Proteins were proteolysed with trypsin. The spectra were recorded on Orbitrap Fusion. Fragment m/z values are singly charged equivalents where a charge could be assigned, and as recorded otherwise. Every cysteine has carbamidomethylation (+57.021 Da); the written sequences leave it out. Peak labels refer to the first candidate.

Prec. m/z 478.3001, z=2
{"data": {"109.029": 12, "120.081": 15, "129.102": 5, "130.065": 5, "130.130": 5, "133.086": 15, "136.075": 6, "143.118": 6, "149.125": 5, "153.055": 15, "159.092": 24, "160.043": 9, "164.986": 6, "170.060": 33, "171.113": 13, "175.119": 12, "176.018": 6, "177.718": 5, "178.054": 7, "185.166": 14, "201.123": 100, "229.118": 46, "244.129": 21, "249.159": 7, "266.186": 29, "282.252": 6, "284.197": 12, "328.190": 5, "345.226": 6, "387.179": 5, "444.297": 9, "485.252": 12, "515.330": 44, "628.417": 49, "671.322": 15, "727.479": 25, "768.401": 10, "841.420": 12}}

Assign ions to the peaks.
143.118 -> internal-AV-CO, 171.113 -> internal-AV, 175.119 -> y1, 201.123 -> a2, 229.118 -> b2, 284.197 -> internal-VLA, 328.190 -> b3, 345.226 -> y3, 444.297 -> y4, 515.330 -> y5, 628.417 -> y6, 727.479 -> y7

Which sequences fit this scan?
DIVLAVIGR (0.99)

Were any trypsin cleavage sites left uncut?
There are none.

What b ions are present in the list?
b2 and b3.